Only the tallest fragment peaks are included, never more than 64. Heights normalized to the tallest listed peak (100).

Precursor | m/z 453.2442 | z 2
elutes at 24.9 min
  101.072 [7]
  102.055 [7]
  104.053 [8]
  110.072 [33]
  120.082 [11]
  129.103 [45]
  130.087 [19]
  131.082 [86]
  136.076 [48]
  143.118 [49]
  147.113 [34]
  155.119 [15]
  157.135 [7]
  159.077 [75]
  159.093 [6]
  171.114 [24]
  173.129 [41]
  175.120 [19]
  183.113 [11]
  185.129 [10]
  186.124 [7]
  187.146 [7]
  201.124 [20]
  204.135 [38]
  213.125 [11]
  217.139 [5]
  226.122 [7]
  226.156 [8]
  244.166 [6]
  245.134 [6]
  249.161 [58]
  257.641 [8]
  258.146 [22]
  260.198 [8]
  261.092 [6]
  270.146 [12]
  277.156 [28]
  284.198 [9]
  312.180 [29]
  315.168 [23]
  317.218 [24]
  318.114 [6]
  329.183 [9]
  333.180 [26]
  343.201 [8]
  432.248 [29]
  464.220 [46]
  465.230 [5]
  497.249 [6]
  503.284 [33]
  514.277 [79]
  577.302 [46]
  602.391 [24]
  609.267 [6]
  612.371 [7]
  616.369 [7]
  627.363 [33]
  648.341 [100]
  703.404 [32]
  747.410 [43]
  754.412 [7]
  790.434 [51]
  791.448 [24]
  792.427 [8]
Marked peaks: E immonium 102.055; M immonium 104.053; y1-H2O 129.103; y1-NH3 130.087; a2 131.082; y1 147.113; b2 159.077; y2-H2O 186.124; y2 204.135; b3 258.146; VAI internal 284.198; y3-H2O 315.168; MEG internal 318.114; b4 329.183; y3 333.180; y4 464.220; y5 577.302; y6 648.341; y7 747.410
Plausible peptides:
* SAVAIMEGK (99%)
Calculated monoisotopic mass: 904.4688 Da
Mass error: +5.6 ppm
Bond coverage: 7 of 8
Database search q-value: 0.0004
Measured neutral mass: 904.474 Da

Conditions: Sample from Saccharomyces cerevisiae. Conditions of this sample: material: mitochondria; genotype: wild type; method: Orbitrap Exploris 480, DDA positive mode. Enzymatic digestion was performed using trypsin. Dissociation method: HCD.